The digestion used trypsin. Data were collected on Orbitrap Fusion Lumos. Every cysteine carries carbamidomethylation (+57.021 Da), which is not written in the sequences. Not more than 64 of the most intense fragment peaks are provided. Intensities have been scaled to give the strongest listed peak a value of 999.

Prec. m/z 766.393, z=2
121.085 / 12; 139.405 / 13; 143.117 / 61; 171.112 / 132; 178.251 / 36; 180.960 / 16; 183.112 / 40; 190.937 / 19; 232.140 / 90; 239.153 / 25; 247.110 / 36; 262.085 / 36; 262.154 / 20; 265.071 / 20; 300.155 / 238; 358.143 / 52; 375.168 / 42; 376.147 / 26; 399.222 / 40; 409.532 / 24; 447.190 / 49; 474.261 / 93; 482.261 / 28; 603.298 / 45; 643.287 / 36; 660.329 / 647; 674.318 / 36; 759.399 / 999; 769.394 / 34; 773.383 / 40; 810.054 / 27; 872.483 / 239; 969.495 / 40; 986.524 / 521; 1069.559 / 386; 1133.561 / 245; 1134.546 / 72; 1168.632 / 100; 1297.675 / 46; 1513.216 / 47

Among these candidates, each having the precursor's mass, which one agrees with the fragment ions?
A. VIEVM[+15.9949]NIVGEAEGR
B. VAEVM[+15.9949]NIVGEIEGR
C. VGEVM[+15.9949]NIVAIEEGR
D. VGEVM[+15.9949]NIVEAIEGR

Answer: B

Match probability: 99%
Fragment ions: {"y7": 759.399, "y6": 660.329, "y9": 986.524, "y10-CH4SO": 1069.559, "y10": 1133.561, "y8": 872.483, "b3": 300.155, "b2": 171.112, "y11-CH4SO": 1168.632, "y4": 474.261, "y2": 232.140, "a2": 143.117, "int. AEVM[+15.9949]": 447.190, "y12-CH4SO": 1297.675, "int. M[+15.9949]NI": 375.168, "y9-NH3": 969.495, "b4": 399.222, "b7": 773.383, "int. M[+15.9949]N": 262.085, "int. VM[+15.9949]": 247.110, "b5-CH4SO": 482.261}